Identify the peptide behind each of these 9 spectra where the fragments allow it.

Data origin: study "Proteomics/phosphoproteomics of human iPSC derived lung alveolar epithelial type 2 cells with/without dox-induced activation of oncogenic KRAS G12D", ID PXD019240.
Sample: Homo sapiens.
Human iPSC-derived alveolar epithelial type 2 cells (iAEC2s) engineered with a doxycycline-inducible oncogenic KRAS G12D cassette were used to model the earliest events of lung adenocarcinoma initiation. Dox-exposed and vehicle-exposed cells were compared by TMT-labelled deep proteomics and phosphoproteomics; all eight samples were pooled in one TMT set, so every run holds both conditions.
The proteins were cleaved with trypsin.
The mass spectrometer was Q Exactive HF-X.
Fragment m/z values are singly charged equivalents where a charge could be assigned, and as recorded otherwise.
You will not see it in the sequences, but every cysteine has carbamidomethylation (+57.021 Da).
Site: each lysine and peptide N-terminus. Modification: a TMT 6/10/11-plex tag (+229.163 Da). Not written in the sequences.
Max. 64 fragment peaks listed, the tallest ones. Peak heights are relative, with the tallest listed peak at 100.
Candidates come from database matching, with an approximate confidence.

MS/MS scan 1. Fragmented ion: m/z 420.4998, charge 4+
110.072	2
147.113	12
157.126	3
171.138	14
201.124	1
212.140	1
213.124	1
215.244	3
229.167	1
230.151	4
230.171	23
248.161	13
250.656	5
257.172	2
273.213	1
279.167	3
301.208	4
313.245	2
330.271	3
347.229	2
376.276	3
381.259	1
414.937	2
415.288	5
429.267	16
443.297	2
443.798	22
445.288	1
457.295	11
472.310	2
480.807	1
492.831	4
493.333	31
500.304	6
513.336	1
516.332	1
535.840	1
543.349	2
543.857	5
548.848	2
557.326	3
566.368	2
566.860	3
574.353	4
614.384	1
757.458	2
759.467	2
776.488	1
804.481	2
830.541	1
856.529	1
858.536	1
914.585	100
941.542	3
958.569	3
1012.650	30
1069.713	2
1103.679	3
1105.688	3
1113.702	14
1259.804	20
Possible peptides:
  CGKHQPHK - 55%
  another sequence or form - 45%
Peak assignments: imm(H) 110.072, whole tag 230.171, y2++ 257.172, y1 376.276, y2 513.336, a3 776.488, b3 804.481, b4 941.542

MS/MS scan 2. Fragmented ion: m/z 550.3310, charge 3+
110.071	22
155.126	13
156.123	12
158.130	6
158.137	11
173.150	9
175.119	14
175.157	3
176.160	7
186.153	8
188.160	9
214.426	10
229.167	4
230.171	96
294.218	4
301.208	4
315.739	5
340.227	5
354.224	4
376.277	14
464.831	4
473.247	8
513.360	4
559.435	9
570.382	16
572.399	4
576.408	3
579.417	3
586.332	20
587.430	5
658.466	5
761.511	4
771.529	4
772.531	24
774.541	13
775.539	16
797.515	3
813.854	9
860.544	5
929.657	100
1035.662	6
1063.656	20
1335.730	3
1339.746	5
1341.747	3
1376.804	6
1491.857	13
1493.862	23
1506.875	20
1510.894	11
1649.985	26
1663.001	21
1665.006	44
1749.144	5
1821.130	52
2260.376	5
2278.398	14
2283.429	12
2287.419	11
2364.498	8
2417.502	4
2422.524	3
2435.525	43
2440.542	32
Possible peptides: no peptide assigned

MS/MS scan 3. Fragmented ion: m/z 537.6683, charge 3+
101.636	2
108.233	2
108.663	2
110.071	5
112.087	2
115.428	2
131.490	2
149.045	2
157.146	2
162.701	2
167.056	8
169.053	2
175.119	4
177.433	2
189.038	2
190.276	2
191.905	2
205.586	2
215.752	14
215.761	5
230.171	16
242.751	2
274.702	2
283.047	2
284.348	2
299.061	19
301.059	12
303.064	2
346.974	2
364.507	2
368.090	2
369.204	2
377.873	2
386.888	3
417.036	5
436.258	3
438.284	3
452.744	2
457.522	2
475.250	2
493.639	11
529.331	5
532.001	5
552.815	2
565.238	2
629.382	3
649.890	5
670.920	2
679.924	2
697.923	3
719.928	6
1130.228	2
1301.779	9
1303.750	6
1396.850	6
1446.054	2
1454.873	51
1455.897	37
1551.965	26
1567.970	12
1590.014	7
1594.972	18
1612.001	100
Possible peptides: unknown

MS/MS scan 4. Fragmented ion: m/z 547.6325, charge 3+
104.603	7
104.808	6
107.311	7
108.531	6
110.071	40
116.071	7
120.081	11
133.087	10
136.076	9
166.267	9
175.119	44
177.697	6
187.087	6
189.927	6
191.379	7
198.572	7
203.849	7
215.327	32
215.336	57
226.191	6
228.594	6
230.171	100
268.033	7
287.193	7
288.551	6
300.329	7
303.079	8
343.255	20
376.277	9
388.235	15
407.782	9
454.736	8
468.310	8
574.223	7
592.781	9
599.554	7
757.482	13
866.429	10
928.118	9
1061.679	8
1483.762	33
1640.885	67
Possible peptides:
  LFCTDKNER - 50%
  another sequence or form - 50%
Peak assignments: imm(F) 120.081, y1 175.119, whole tag 230.171, b1 343.255, y4++ 388.235, b5 866.429, parent 1640.885

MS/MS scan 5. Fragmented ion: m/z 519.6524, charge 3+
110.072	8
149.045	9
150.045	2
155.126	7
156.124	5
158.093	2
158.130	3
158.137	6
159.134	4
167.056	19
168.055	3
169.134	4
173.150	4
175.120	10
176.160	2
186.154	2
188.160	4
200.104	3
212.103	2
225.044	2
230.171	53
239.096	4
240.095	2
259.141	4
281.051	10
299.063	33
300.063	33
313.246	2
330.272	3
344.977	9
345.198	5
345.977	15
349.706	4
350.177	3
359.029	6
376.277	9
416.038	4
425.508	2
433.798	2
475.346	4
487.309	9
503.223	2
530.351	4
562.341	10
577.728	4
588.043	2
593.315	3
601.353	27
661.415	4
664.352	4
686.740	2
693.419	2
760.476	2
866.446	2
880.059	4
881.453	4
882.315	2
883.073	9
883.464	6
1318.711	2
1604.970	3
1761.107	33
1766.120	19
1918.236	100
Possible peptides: unidentified

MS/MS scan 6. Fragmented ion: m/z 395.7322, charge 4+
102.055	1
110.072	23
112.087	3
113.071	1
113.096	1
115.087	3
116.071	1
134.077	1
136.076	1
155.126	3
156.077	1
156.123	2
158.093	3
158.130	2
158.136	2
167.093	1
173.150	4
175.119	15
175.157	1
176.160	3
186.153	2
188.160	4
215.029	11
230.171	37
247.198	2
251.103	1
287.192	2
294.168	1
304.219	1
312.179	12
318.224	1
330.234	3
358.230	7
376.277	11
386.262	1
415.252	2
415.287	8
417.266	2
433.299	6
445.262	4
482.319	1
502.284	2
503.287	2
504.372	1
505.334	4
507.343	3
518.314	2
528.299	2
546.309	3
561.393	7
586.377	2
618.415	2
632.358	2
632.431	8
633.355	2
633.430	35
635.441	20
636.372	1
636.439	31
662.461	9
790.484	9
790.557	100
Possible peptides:
  QSTHLKDHR - 75%
  another sequence or form - 25%
Peak assignments: imm(H) 110.072, imm(R-NH3) 112.087, y1-NH3 158.093, y1 175.119, whole tag 230.171, y2-H2O 294.168, y2 312.179, a1 330.234, b1 358.230, a2 417.266, b2 445.262, a3 518.314, b3-H2O 528.299, b3 546.309

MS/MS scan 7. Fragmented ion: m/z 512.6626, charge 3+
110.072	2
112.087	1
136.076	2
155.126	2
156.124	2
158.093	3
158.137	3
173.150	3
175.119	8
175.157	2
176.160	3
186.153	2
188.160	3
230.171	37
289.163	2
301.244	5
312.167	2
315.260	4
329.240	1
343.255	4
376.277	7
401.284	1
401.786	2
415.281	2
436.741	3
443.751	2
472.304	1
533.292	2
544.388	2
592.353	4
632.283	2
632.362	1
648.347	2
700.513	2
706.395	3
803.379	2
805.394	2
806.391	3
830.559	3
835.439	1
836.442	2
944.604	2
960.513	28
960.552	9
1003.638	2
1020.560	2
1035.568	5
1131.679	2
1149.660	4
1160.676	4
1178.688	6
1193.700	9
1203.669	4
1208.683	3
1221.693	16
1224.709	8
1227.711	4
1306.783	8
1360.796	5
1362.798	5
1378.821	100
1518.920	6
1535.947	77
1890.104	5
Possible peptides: unassigned

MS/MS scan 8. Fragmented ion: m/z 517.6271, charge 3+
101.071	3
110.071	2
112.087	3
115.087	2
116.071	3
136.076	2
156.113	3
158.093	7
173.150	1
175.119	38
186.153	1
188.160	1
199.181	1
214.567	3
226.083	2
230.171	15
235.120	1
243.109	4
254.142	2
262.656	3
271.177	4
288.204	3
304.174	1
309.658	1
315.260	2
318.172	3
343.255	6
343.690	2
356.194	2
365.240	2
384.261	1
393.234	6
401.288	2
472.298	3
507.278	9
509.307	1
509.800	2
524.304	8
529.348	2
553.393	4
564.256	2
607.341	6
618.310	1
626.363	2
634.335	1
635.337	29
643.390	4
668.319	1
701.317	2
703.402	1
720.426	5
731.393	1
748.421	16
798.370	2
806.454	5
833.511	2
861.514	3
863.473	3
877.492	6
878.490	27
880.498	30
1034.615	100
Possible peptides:
  LPLVTPHTQCR - 75%
  another sequence or form - 25%
Peak assignments: imm(Q) 101.071, imm(H) 110.071, imm(R-NH3) 112.087, y1-NH3 158.093, y1 175.119, whole tag 230.171, a1 315.260, b1 343.255, b3 553.393, y4 564.256, y5 701.317, y6 798.370

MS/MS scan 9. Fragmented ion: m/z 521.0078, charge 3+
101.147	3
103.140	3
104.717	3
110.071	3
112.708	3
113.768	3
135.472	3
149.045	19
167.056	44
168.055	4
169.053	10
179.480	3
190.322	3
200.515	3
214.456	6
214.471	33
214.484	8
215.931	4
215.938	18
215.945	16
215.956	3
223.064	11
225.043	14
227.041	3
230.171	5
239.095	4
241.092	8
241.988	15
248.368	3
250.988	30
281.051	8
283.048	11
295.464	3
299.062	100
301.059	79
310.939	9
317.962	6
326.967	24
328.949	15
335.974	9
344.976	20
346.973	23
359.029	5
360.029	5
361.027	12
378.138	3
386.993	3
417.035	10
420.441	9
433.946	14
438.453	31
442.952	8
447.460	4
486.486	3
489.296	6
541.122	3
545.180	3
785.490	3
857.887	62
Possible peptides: no peptide assigned